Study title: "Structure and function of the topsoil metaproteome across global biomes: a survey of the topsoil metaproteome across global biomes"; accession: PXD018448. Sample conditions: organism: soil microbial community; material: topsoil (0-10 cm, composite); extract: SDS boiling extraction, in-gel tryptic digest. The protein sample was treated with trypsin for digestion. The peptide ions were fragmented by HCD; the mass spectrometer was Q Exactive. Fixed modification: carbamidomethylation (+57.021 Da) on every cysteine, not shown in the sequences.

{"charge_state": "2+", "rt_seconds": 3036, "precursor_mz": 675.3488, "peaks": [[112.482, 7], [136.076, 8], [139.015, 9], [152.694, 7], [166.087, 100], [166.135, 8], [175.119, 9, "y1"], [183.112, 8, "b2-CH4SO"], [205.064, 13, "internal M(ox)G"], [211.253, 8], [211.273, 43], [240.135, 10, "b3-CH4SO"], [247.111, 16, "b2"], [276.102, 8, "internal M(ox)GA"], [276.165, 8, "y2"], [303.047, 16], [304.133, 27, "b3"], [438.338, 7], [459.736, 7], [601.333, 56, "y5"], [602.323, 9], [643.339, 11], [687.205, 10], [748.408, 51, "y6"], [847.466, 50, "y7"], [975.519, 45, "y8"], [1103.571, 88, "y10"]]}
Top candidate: VM(ox)GAQVFPEVTR (99%)
PTMs: oxidation on M2 | Monoisotopic mass: 1348.6809 Da | Explained intensity: 61% | Neutral mass: 1348.683 Da